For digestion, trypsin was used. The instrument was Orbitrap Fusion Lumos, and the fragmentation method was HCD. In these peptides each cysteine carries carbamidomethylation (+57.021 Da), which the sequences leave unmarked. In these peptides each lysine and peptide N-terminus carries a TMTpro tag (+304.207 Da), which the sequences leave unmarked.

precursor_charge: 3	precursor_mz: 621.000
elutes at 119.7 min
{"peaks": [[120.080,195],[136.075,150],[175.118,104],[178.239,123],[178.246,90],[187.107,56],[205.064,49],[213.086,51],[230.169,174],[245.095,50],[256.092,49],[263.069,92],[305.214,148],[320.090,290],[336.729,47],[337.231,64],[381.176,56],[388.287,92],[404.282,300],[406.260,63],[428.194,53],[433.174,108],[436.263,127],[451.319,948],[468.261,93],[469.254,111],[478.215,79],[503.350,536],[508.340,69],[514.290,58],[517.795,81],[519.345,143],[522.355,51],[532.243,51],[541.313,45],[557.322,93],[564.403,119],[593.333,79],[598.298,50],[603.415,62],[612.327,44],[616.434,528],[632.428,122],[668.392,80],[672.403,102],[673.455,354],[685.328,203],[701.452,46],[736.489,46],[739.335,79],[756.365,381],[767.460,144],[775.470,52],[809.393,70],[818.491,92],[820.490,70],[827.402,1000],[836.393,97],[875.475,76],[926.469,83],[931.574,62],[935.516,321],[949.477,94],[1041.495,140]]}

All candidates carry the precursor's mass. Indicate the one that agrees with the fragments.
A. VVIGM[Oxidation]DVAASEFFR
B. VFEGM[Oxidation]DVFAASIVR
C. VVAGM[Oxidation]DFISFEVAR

Choose A, VVIGM[Oxidation]DVAASEFFR. Matched b and y ions stand at 14 for A, 2 for B and 3 for C.

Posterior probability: 99%
Matched peaks:
m/z 175.118: y1
m/z 469.254: y3
m/z 598.298: y4
m/z 685.328: y5
m/z 756.365: y6
m/z 827.402: y7
m/z 926.469: y8
m/z 1041.495: y9
m/z 404.282: b1
m/z 503.350: b2
m/z 616.434: b3
m/z 673.455: b4
m/z 820.490: b5
m/z 935.516: b6
m/z 739.335: y6-NH3
m/z 809.393: y7-H2O
m/z 205.064: internal GM[Oxidation]
m/z 263.069: internal M[Oxidation]D
m/z 320.090: internal GM[Oxidation]D
m/z 433.174: internal IGM[Oxidation]D
m/z 120.080: immonium F
m/z 305.214: intact tag